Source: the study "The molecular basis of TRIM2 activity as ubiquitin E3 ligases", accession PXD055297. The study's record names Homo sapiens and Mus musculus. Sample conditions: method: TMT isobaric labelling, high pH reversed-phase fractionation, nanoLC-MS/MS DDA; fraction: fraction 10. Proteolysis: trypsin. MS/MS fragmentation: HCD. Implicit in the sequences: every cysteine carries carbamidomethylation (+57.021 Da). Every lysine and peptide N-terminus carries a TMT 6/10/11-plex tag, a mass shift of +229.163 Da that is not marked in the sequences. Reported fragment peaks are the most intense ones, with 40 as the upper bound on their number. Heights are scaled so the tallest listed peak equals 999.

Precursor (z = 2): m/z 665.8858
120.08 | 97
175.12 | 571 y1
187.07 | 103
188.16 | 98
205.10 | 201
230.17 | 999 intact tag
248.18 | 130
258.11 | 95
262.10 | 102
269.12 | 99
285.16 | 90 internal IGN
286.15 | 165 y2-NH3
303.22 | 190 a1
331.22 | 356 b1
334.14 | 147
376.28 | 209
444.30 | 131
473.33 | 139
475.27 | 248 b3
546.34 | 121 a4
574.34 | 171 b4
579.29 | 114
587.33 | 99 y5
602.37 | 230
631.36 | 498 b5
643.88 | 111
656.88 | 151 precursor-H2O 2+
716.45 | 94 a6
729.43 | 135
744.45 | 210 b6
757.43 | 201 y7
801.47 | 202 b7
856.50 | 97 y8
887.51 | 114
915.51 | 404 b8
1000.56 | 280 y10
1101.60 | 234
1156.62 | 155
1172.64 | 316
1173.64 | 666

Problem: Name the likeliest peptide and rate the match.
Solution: TGSVGIGNLQR
Estimated confidence: 99%

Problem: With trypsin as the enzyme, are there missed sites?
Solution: There are none.

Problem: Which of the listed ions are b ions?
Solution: b1, b3, b4, b5, b6, b7 and b8.